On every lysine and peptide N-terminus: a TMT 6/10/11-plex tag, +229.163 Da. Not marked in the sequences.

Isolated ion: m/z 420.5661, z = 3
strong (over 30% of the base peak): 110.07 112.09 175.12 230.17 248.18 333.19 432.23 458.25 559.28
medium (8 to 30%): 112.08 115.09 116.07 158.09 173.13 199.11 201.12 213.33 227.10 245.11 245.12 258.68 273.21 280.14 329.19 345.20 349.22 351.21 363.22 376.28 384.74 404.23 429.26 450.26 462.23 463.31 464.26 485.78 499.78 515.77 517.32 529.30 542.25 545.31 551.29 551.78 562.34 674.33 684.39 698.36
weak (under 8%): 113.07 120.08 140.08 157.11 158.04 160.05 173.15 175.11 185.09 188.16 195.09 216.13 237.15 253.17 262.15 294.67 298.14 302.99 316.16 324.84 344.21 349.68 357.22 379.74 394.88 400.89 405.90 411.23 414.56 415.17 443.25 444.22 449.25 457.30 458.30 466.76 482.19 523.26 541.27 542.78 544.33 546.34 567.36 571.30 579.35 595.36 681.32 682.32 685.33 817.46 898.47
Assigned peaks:
175.12 y1 +R
262.15 y2 +S
333.19 y3 +A
462.23 y4 +E
559.28 y5 +P
280.14 y5(2+)
458.25 y8(2+) +SLR
345.20 b1 +D
432.23 b2 +S
545.31 b3 +L
351.21 b4(2+) +R
464.26 b6(2+) +PE
499.78 b7(2+) +A
157.11 y1-18
158.09 y1-17
245.12 y2-17
316.16 y3-17
444.22 y4-18
541.27 y5-18
542.25 y5-17
698.36 y6-17
349.68 y6-17(2+)
898.47 y8-17
449.25 y8-18(2+)
684.39 b4-17
404.23 a2
517.32 a3
414.56 precursor-18(3+)
173.13 internal SL-28
199.11 internal PE-28
201.12 internal SL
227.10 internal PE
298.14 internal PEA
357.22 internal SLR
112.09 Imm-R-17
230.17 tag ion
First choice: DSLRPEASR (confidence 0.99)
Error: -5.4 ppm
Intensity explained: 54%
Cleavages seen: 8 of 8
From protein: Thimet oligopeptidase (THOP1, A0A9L0TP23)
Taxon: Equus caballus
Precursor neutral mass: 1258.676 Da
Order taken from the database: none

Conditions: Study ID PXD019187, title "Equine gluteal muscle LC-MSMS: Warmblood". Sample origin: Equus caballus. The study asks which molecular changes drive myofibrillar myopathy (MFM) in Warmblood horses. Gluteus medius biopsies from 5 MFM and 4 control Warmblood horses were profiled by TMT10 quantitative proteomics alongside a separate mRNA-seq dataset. Recorded for this sample: strain: Warmblood; material: gluteus medius muscle; mixed groups: myofibrillar myopathy and control horses in one TMT10 set; extract: RIPA buffer protein extract, tryptic peptides. For digestion, trypsin was used. Acquisition was done on Q Exactive HF.